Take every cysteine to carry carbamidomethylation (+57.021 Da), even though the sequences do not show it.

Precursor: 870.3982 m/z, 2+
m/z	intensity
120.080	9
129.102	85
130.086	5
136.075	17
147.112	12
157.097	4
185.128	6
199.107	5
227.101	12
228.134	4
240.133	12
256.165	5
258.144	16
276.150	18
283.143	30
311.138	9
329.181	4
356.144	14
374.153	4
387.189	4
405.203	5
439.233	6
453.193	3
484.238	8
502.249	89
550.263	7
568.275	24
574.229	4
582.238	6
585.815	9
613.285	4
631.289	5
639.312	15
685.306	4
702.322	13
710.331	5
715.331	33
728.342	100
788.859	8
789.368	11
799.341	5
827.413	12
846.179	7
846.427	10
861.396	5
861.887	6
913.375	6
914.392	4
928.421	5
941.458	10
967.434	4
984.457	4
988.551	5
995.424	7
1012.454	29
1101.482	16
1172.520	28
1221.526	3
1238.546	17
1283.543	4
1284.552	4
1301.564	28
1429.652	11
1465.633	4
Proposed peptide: YFKEACNVPEPEEK (0.99)
Chemical formula: C77H114N18O26S | Theoretical neutral mass: 1738.7872 Da | Error: -3.1 ppm | Bonds covered: 12 of 13 | From protein: Ras GTPase-activating-like protein IQGAP2 (IQGAP2, Q13576) | Protein positions: 1178-1191 | Species: Homo sapiens
Fragment ions: 120.08 [immonium F] | 129.10 [y1-H2O+] | 130.09 [y1-NH3+] | 136.08 [immonium Y] | 147.11 [y1+] | 199.11 [int(PE-CO)] | 227.10 [int(PE)] | 258.14 [y2-H2O+] | 276.15 [y2+] | 283.14 [a2+] | 311.14 [b2+] | 329.18 [int(KEA)] | 356.14 [int(EPE)] | 387.19 [y3-H2O+] | 439.23 [b3+] | 453.19 [int(PEPE)] | 484.24 [y4-H2O+] | 502.25 [y4+] | 550.26 [b4-H2O+] | 568.28 [b4+] | 582.24 [int(PEPEE)] | 613.29 [y5-H2O+] | 631.29 [y5+] | 639.31 [b5+] | 710.33 [y6-H2O+] | 715.33 [y12++] | 728.34 [y6+] | 788.86 [y13++] | 799.34 [b6+] | 827.41 [y7+] | 861.40 [precursor-H2O++] | 861.89 [precursor-NH3++] | 913.38 [b7+] | 941.46 [y8+] | 984.46 [a8+] | 995.42 [b8-NH3+] | 1012.45 [b8+] | 1101.48 [y9+] | 1172.52 [y10+] | 1221.53 [b10-NH3+] | 1238.55 [b10+] | 1283.54 [y11-H2O+] | 1284.55 [y11-H2O+ M+1] | 1301.56 [y11+] | 1429.65 [y12+]

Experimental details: Sample: Homo sapiens. Proteins were digested with trypsin. Fragment ions were generated by HCD.